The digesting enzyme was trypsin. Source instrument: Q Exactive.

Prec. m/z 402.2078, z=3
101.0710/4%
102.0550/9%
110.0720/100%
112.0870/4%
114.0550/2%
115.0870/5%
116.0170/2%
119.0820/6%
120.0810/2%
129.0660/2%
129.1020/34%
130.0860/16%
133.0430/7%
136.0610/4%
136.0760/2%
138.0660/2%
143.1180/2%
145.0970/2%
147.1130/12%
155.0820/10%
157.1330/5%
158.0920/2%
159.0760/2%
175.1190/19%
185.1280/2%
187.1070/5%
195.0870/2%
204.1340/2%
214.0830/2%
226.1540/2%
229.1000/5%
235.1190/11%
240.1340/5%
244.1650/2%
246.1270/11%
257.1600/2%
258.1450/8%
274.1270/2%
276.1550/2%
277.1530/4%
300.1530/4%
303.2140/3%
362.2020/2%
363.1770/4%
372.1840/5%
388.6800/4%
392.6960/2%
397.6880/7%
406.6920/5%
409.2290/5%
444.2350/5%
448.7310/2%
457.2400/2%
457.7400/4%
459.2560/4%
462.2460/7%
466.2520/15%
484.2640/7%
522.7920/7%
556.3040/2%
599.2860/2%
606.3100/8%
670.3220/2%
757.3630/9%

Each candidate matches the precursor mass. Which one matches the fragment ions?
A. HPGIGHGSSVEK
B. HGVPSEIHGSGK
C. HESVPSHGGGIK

A, sequence HPGIGHGSSVEK. Totals of matched b and y ions: 8 for A, 3 for B and 1 for C.

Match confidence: 0.99
Ions assigned: E immonium at 102.0550; H immonium at 110.0720; y1-H2O+ at 129.1020; y1-NH3+ at 130.0860; y1+ at 147.1130; PG internal at 155.0820; SV internal at 187.1070; GH internal at 195.0870; b2+ at 235.1190; y2-H2O+ at 258.1450; b3-H2O+ at 274.1270; y2+ at 276.1550; b6++ at 300.1530; b8-H2O++ at 363.1770; b8++ at 372.1840; b9-H2O++ at 406.6920; b5-H2O+ at 444.2350; y9-NH3++ at 448.7310; y9++ at 457.2400; b5+ at 462.2460; y6+ at 606.3100